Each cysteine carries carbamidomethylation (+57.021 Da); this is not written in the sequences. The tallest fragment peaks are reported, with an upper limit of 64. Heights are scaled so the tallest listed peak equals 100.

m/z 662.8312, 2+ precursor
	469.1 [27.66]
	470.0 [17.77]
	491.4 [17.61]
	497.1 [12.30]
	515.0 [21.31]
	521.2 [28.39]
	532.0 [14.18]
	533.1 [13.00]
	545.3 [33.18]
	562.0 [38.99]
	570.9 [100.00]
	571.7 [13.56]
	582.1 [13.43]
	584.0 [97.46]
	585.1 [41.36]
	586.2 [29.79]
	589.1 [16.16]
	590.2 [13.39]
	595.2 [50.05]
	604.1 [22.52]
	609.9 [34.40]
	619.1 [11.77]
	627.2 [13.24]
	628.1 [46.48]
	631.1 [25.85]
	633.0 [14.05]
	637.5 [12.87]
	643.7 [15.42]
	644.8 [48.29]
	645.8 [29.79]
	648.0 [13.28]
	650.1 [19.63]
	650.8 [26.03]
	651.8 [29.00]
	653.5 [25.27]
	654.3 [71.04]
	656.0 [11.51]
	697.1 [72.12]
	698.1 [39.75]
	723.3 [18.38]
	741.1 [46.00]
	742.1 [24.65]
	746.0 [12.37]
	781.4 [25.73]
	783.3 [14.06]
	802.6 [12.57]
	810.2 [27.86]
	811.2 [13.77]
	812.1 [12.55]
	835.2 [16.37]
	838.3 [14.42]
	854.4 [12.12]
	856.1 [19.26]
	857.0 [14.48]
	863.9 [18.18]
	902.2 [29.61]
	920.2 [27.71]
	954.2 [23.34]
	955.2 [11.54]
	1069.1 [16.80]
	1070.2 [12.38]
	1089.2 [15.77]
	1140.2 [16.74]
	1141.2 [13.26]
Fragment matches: 469.1: y3+ +FM[+15.9949]R; 584.0: y4+ +D; 697.1: y5+ +L; 810.2: y6+ +L; 954.2: y8+ +GS; 1069.1: y9+ +D; 1140.2: y10+ +A; 570.9: y10++; 627.2: y11++ +I; 515.0: b6+; 628.1: b7+ +L; 741.1: b8+ +L; 497.1: b6-H2O+; 723.3: b8-H2O+; 838.3: b9-H2O+; 653.5: parent-H2O++; 585.1: y4+ 13C; 698.1: y5+ 13C; 742.1: b8+ 13C; 811.2: y6+ 13C; 955.2: y8+ 13C; 1070.2: y9+ 13C; 1141.2: y10+ 13C
ID: AIADGSLLDFM[+15.9949]R (prob. 0.99)
PTMs: oxidation on M11
Molecular formula: C57H93N15O19S
Precursor mass error: -1.1 ppm
Cleavages seen: 8 of 11
Stretches of unproven order: G5-S6, F10-R12

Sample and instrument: The digestion used trypsin. The data were collected using CID fragmentation. Fragment m/z values are accurate only to about 0.5.